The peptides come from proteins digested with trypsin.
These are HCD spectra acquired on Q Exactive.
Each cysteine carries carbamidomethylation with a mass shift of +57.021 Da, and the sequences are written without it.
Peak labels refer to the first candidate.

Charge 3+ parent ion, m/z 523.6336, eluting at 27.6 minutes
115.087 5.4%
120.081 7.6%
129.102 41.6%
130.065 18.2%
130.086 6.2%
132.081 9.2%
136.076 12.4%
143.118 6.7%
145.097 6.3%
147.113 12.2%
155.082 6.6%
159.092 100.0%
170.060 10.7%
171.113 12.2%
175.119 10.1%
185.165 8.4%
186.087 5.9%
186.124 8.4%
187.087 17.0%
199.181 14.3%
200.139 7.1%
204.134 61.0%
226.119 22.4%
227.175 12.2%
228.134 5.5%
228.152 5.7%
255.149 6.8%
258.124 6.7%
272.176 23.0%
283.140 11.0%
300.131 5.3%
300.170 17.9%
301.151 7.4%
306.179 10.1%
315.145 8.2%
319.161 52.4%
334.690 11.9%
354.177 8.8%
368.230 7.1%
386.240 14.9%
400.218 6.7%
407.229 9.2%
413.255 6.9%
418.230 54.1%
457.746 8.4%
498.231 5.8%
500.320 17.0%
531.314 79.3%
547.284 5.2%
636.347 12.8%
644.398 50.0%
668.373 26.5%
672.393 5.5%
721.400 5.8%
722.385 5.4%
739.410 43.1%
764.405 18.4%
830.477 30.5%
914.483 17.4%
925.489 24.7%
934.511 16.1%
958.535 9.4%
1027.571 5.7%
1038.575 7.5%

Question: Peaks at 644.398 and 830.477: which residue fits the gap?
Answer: The gap comes to 186.079. The residue that fits is tryptophan (W), residue mass 186.079.

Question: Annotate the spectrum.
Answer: 147.113: y1 +K, 204.134: y2 +G, 319.161: y3 +D, 418.230: y4 +V, 531.314: y5 +I, 644.398: y6 +I, 830.477: y7 +W, 958.535: y9 +GA, 386.240: b4, 306.179: b6++ +PQ, 668.373: b7 +G, 334.690: b7++, 739.410: b8 +A, 925.489: b9 +W, 1038.575: b10 +I, 129.102: y1-H2O, 130.086: y1-NH3, 186.124: y2-H2O, 301.151: y3-H2O, 400.218: y4-H2O, 407.229: y7-NH3++, 368.230: b4-H2O, 721.400: b8-H2O, 722.385: b8-NH3, 143.118: int IG-CO, 171.113: int IG, 186.087: int QG, 199.181: int II-CO, 226.119: int PQ, 227.175: int II, 258.124: int AW, 272.176: int WI-CO, 283.140: int PQG, 300.170: int WI, 315.145: int GAW, 354.177: int PQGA, 413.255: int WII, 159.092: W immonium

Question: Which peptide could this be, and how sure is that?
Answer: KIGSPQGAWIIVDGK
Confidence in the match: 0.99
Lower-ranked matches: none

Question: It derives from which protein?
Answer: 8-amino-7-oxononanoate synthase (COPRO5265_1289, B5Y9Z4, Coprothermobacter proteolyticus), residues 24 to 38.

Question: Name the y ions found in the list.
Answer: y1, y2, y3, y4, y5, y6, y7 and y9.

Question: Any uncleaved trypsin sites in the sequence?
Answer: 1 found, after K1.

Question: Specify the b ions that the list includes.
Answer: b4, b6, b7, b8, b9 and b10.